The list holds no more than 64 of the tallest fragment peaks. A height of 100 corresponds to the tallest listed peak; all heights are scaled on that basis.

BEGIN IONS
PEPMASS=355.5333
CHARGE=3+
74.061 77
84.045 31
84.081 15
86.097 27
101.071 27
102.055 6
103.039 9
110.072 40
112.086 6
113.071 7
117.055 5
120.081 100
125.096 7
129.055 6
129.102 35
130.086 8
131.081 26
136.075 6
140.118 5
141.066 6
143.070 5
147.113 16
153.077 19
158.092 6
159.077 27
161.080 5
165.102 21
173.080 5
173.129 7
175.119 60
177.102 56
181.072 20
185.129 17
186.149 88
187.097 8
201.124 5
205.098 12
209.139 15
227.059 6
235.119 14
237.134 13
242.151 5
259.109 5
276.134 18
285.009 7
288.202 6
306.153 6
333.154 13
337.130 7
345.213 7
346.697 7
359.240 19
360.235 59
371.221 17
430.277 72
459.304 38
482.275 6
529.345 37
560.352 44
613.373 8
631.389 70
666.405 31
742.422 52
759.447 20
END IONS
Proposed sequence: TGFQATVGKR (confidence 99%)
Mods: none; Calculated monoisotopic mass: 1063.5774 Da; Bonds covered: 8 of 9; Taxon: Saccharomyces cerevisiae; Measured neutral mass: 1063.578 Da; Order not shown by the fragments: G8-K9
Identified fragments: 74.061 is a1+; 84.045 is Q-NH3 immonium; 84.081 is K-NH3 immonium; 101.071 is Q immonium; 112.086 is R-NH3 immonium; 120.081 is F immonium; 131.081 is a2+; 141.066 is b2-H2O+; 158.092 is y1-NH3+; 159.077 is b2+; 173.129 is internal TV-CO; 175.119 is y1+; 177.102 is internal GF-CO; 201.124 is internal TV; 205.098 is internal GF; 276.134 is internal FQ; 333.154 is internal GFQ; 360.235 is y3+; 371.221 is y7-H2O++; 459.304 is y4+; 482.275 is y9++; 560.352 is y5+; 613.373 is y6-H2O+; 631.389 is y6+; 742.422 is y7-NH3+; 759.447 is y7+

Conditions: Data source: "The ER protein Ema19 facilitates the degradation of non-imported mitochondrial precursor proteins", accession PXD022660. The study covers Chlamydomonas reinhardtii and Saccharomyces cerevisiae. For digestion, trypsin was used. Acquired on Q Exactive HF. Where isotope peaks gave a fragment's charge, it was converted to its singly charged m/z.